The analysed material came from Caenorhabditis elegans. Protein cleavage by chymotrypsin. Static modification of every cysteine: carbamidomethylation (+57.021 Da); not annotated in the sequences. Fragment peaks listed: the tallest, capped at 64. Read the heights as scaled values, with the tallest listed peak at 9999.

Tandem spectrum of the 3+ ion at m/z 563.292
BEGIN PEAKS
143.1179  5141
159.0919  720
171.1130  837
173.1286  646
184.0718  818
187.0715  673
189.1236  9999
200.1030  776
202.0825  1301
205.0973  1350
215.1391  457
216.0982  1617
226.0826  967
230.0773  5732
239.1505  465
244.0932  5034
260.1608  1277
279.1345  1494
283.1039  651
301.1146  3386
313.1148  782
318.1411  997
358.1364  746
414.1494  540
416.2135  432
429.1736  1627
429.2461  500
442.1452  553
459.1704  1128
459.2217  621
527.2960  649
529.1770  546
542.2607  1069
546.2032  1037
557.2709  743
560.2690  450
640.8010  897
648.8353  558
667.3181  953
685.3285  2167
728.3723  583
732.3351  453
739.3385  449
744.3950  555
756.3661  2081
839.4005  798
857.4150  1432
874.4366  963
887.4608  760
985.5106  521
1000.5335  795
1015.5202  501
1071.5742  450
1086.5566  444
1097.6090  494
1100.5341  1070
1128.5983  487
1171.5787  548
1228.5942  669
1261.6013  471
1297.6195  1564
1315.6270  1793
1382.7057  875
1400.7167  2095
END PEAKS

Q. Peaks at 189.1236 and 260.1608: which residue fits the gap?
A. The gap equals 71.0372 and corresponds to alanine (A), which has a residue mass of 71.0371.

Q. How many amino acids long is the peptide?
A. Residue count: 17.

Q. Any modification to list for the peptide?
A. Nope.

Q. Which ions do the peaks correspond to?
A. y2 (189.1236) | y3 (260.1608) | b2 (230.0773) | b3 (301.1146) | b4 (429.1736) | b5 (557.2709) | b5++ (279.1345) | b6 (685.3285) | b7 (756.3661) | b8 (857.4150) | b9 (985.5106) | b10 (1100.5341) | b11 (1171.5787) | b12 (1228.5942) | b13 (1315.6270) | y2-H2O (171.1130) | b3-H2O (283.1039) | b6-H2O (667.3181) | b7-NH3 (739.3385) | b8-H2O (839.4005) | b10-NH3++ (542.2607) | b13-H2O (1297.6195) | a2 (202.0825) | a7 (728.3723) | int DA (187.0715) | int AQ (200.1030) | int AGS (216.0982) | int DAG (244.0932) | int ATKD (416.2135) | int KQAT (429.2461)

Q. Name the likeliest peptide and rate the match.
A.
- NDAQKQATKDAGSIAGL (prob. 0.99)